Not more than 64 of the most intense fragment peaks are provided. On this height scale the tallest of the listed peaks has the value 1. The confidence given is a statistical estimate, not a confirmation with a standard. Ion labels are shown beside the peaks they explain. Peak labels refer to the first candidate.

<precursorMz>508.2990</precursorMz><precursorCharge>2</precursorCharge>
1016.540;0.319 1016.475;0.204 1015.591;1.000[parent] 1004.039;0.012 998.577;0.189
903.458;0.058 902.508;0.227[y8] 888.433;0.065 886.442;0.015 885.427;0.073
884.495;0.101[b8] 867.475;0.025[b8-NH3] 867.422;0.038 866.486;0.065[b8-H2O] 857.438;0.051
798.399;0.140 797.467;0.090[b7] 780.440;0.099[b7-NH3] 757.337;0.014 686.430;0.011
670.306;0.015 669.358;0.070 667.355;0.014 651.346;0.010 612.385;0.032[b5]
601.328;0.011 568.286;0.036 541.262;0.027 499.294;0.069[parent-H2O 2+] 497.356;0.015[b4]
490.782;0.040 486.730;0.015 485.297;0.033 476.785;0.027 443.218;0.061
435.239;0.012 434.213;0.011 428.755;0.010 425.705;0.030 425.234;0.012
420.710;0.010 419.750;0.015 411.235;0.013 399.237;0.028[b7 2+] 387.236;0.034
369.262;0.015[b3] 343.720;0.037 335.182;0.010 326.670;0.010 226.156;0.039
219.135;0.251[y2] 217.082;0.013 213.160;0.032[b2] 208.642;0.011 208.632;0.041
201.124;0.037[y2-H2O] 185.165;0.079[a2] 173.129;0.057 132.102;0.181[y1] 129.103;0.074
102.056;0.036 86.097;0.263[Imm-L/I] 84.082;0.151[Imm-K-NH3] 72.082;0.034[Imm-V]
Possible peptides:
1. LVRKDGQSL [high, 99%]
Modified residues: none
Monoisotopic mass: 1014.5822 Da
Error: +1.2 ppm
Matched intensity: 58%
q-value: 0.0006
Organism: Homo sapiens
Precursor neutral mass: 1014.583 Da
Order not fixed by the main ion series: G6-Q7

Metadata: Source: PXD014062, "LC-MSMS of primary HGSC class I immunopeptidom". Species: Homo sapiens. Note that the peptides were measured with no protease digestion. The measurements were made on Q Exactive HF.